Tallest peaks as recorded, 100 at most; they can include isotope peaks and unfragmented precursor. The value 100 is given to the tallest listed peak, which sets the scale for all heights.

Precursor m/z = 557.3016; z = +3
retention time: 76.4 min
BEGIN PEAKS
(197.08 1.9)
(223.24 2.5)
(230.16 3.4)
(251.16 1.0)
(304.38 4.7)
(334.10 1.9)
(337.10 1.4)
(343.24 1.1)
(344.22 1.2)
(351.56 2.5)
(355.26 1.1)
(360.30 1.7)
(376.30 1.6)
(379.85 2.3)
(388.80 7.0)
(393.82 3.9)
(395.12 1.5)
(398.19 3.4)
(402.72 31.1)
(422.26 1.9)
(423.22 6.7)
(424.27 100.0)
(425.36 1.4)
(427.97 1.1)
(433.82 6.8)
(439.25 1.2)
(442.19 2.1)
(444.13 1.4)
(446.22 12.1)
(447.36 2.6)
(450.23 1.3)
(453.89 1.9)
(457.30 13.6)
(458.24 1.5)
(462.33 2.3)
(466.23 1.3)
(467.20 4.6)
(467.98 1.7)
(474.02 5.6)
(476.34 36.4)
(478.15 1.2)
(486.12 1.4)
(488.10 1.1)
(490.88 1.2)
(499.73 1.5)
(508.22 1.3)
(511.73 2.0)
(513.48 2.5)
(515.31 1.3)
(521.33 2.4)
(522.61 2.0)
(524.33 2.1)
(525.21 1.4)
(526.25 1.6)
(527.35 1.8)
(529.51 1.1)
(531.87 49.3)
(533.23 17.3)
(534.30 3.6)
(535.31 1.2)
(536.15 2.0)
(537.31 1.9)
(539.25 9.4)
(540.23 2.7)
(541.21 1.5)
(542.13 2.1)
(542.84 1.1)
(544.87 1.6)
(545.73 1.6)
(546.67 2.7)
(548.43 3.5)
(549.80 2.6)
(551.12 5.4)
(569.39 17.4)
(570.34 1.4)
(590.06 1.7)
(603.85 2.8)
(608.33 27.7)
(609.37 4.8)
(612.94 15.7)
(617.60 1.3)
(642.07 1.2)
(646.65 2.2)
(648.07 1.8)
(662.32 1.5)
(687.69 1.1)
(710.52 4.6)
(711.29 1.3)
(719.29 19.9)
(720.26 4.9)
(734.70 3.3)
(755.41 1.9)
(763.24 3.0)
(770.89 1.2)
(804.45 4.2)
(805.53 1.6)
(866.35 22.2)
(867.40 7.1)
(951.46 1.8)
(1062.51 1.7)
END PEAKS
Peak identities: 446.22 -> y4 | 533.23 -> y5 +S | 719.29 -> y6 +W | 866.35 -> y7 +F | 433.82 -> y7 2+ | 531.87 -> y9 2+ +PV | 710.52 -> y10 2+ +K(tmt) | 608.33 -> b3 +SYK(tmt) | 804.45 -> b5 +PV | 402.72 -> b5 2+ | 476.34 -> b6 2+ +F | 569.39 -> b7 2+ +W | 612.94 -> b8 2+ +S | 447.36 -> y4 iso1 | 534.30 -> y5 iso1 | 609.37 -> b3 iso1 | 720.26 -> y6 iso1 | 805.53 -> b5 iso1 | 867.40 -> y7 iso1
Best hit: SYK(tmt)PVFWSPSSR (almost certain)
Calculated monoisotopic mass: 1668.8827 Da
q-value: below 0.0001
Source protein: Isoleucine--tRNA ligase, mitochondrial (IARS2, Q9NSE4)
Protein positions: 239-250
Organism: Homo sapiens
Precursor neutral mass: 1668.883 Da

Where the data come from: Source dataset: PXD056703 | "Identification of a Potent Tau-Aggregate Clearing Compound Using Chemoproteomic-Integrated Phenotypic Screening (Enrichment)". Sample organism: Homo sapiens. Sample conditions: strain: SH-SY5Y; material: cell lysate; extract: streptavidin enrichment of probe-labelled proteins. The proteins were cleaved with trypsin. Spectra from Orbitrap Fusion Lumos, fragmentation method CID. Fragments were measured at unit resolution, so match them within 0.5 m/z.